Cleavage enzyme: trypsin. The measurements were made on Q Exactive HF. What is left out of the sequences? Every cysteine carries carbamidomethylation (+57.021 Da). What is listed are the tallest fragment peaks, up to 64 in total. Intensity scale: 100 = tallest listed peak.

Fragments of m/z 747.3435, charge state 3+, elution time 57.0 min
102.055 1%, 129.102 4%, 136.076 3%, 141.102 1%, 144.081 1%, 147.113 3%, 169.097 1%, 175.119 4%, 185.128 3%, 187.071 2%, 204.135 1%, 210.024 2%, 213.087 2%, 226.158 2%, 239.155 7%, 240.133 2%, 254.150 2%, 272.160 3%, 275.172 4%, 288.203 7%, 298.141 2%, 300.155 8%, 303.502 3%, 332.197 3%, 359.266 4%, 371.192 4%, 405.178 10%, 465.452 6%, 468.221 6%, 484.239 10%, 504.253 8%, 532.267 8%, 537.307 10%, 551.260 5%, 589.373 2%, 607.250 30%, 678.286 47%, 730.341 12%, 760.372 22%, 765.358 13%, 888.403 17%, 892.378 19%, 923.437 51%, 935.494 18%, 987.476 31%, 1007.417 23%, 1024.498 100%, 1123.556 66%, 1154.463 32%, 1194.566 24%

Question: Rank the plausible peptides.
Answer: FQEVPETGVVFDDVAGCDGAK [99%]

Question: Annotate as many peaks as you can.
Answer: 102.055 (imm E) | 129.102 (y1-H2O) | 147.113 (y1) | 275.172 (y3) | 405.178 (b3) | 484.239 (internal-PETGV) | 504.253 (b4) | 607.250 (y6) | 678.286 (y7) | 730.341 (b6) | 888.403 (b8) | 892.378 (y9) | 987.476 (b9) | 1007.417 (y10) | 1154.463 (y11)

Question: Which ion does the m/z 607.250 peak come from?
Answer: m/z 607.250, ion y6, the last 6 residues (GCDGAK), charge 1+.